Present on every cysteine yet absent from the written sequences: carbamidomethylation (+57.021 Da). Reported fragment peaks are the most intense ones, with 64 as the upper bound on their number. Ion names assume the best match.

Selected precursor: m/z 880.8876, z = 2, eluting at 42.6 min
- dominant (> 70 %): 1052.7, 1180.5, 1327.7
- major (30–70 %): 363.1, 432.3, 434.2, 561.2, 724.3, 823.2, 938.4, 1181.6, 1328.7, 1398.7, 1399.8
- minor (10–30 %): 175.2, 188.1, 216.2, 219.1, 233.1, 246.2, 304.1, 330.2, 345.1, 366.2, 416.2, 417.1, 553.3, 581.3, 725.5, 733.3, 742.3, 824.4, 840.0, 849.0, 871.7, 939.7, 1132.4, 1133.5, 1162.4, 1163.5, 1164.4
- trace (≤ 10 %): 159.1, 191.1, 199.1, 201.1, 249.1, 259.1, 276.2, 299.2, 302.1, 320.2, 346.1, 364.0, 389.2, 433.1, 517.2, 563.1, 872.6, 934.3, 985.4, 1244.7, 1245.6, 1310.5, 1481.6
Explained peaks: [(175.2, "y1 +R"), (246.2, "y2 +A"), (432.3, "y3 +W"), (561.2, "y4 +E"), (724.3, "y5 +Y"), (1052.7, "y8 +NDV"), (1180.5, "y9 +Q"), (1327.7, "y10 +F"), (1398.7, "y11 +A"), (216.2, "b2 +NT"), (363.1, "b3 +M(ox)"), (434.2, "b4 +A"), (581.3, "b5 +F"), (823.2, "b7 +QN"), (1163.5, "y9-NH3"), (1310.5, "y10-NH3"), (199.1, "b2-NH3"), (345.1, "b3-H2O"), (416.2, "b4-H2O"), (188.1, "a2"), (553.3, "a5"), (938.4, "y7 or b8"), (871.7, "precursor-H2O^2"), (159.1, "Imm-W"), (364.0, "b3 M+1"), (433.1, "y3 M+1"), (725.5, "y5 M+1"), (824.4, "b7 M+1"), (1164.4, "y9-NH3 M+1"), (1181.6, "y9 M+1"), (1328.7, "y10 M+1"), (1399.8, "y11 M+1")]
Proposed sequence: NTM(ox)AFQNDVYEWAR
Probability: 99%
Chemical formula: C77H109N21O25S | Monoisotopic mass: 1759.7624 Da | Error: -1.0 ppm | Intensity explained: 75% | Backbone bonds with an ion: 11 of 13 | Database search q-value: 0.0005 | Source protein: Stearoyl-CoA desaturase (SCD, O00767) | Organism: Homo sapiens | Neutral mass: 1759.761 Da | Peptide ends: one end was not made by the enzyme

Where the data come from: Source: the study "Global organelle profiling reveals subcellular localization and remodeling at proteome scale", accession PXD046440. Organisms in this study: Homo sapiens and Human coronavirus OC43. Experimental condition: strain: HEK293; material: cells. Proteolysis was carried out with trypsin. Acquisition details: instrument Orbitrap Fusion Lumos, fragmentation HCD. Fragment tolerance: 0.5 m/z.